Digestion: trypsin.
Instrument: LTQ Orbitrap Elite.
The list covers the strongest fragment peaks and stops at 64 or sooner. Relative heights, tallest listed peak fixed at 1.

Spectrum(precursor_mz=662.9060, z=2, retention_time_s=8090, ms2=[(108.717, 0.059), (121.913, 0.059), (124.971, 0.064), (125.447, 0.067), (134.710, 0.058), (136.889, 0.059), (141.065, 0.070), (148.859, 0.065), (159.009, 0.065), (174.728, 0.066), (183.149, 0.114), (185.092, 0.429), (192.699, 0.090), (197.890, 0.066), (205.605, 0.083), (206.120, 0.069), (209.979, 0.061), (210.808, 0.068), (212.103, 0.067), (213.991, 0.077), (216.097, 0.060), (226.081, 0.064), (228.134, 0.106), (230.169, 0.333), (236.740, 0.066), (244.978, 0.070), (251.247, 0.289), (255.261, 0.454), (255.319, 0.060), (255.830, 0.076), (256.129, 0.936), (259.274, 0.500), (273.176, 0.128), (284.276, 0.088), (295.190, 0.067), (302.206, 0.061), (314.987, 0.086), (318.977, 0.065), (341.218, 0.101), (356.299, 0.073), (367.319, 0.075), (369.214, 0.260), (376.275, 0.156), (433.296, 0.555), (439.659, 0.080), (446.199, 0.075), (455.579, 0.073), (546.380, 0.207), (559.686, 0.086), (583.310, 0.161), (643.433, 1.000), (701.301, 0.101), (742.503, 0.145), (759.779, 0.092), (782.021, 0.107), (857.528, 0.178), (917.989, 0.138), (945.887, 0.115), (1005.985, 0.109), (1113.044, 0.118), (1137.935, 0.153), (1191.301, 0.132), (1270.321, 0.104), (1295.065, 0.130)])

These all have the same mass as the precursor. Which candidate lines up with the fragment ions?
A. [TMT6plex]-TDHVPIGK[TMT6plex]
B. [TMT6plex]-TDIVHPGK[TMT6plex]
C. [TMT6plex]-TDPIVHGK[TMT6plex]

Result: A, [TMT6plex]-TDHVPIGK[TMT6plex].

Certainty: 98%
Explained peaks: y4 at 643.433, y2 at 433.296, intact tag at 230.169, y3 at 546.380, y1 at 376.275, y5 at 742.503